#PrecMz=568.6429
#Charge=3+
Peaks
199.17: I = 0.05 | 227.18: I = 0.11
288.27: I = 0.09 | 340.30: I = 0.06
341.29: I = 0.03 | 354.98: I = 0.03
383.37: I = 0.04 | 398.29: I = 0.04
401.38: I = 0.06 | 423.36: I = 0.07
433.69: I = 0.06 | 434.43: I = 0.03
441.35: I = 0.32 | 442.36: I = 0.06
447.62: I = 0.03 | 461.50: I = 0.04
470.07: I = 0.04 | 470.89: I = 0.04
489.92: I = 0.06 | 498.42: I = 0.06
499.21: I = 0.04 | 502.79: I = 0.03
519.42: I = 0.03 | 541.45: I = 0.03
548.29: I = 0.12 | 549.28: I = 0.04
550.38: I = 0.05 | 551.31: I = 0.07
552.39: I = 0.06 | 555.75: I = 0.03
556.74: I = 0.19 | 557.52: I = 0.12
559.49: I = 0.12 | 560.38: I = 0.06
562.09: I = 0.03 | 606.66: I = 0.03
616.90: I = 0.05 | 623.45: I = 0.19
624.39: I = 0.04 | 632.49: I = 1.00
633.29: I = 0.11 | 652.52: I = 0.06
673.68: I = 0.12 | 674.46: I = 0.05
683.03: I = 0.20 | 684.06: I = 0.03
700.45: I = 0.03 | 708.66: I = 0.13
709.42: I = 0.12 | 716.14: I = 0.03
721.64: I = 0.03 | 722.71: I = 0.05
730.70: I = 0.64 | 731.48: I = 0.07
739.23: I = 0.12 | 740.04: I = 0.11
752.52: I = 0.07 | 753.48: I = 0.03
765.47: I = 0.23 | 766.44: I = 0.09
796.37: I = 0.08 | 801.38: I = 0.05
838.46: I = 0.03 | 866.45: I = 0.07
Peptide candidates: {"LLLTPGNETGC[Carbamidomethyl]FLIR": "99%"}
Molecular formula: C76H126N20O22S
Theoretical neutral mass: 1702.9076 Da
Explained intensity: 49%
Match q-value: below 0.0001
Stretches of unproven order: P5-N7, G10-C11, I14-R15
Explained peaks:
mz,ion
632.49,y(11)^2
441.35,b(4)
765.47,y(6)
683.03,y(12)^2
623.45,y(11)-H2O^2
739.23,y(13)^2
548.29,y(4)
227.18,b(2)
288.27,y(2)
766.44,y(6) iso1
796.37,y(14)^2
423.36,b(4)-H2O
866.45,y(7)
498.42,y(8)^2
442.36,b(4) iso1
340.30,b(3)
401.38,y(3)
199.17,a(2)
549.28,y(4) iso1
838.46,b(8)

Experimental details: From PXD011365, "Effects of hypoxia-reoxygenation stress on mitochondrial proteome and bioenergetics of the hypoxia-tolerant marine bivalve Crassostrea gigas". Organism(s): Magallana gigas. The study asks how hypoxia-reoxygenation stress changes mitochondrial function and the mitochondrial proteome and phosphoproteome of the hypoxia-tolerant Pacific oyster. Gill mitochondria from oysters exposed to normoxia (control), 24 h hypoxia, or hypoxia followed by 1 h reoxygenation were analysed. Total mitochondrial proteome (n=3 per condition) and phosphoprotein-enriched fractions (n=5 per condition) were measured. The sample was digested using trypsin. Expect fragment mass errors of up to 0.5 m/z.